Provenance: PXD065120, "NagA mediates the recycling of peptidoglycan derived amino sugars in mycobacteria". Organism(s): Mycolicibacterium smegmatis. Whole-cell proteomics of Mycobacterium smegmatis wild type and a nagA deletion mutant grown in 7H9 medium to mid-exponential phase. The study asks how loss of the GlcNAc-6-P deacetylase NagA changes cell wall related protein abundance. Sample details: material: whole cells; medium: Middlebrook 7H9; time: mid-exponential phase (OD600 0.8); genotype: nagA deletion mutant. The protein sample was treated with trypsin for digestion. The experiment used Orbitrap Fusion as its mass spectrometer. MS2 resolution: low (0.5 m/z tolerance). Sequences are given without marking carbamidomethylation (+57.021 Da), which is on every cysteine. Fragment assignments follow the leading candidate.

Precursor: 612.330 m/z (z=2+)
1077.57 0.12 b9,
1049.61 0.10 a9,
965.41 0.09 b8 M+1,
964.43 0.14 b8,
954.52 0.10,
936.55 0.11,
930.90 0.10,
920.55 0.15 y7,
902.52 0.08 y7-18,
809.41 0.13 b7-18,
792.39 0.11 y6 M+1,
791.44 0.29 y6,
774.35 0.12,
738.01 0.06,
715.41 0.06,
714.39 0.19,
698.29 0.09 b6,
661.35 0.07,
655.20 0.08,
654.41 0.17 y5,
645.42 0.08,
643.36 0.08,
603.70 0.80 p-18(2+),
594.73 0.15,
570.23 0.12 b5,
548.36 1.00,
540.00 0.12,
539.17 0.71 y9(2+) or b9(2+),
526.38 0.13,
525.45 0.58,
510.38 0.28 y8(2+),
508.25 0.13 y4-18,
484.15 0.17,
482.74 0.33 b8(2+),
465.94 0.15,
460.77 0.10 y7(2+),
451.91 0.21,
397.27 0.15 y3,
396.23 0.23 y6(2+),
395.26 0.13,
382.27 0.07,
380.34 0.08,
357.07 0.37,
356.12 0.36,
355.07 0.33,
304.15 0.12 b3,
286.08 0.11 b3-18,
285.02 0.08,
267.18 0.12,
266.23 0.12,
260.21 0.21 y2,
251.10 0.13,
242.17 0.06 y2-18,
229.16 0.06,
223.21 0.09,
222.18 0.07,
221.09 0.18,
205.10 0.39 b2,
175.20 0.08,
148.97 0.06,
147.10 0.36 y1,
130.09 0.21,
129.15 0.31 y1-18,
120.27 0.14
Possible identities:
1. FGVEHKEHIK (99%)
Modifications: none
Molecular formula: C56H86N16O15
Backbone bonds with an ion: 8 of 9
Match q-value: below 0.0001
Residues the ladder does not order: F1-G2